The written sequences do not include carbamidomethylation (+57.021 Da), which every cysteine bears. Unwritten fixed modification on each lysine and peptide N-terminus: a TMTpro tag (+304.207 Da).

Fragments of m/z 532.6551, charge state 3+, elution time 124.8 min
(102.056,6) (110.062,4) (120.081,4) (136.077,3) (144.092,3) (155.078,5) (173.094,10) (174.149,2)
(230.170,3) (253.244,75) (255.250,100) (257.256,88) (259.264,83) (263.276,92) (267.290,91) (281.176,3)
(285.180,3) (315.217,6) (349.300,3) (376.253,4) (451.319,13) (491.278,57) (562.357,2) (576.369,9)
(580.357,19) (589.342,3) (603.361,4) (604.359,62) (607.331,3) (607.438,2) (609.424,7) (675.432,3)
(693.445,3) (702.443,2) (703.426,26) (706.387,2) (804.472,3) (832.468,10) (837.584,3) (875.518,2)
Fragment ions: 102.056 -> imm. E, 376.253 -> b1, 451.319 -> y1, 491.278 -> b2, 562.357 -> y2-H2O, 576.369 -> a3, 580.357 -> y2, 604.359 -> b3, 675.432 -> y3-H2O, 693.445 -> y3, 703.426 -> b4, 804.472 -> a5, 832.468 -> b5, 875.518 -> y5-H2O
Top candidate: ADLVEALEK [firm, 99%]
Modifications: only the fixed ones
Precursor mass error: +0.5 ppm
Bond coverage: 8 of 8
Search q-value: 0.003
Neutral mass: 1594.943 Da
Peptide ends: one end was not made by the enzyme
Residues whose order the peaks leave open: none

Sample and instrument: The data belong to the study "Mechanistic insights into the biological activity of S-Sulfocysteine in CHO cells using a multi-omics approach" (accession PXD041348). Taxon: Cricetulus griseus. Sample details: run type: fraction series; strain: CHO-K1 GS; material: cells; extract: tryptic peptides, high pH reversed-phase fraction; fraction: fraction 2. Proteolysis was carried out with trypsin. For these measurements the instrument was timsTOF Pro.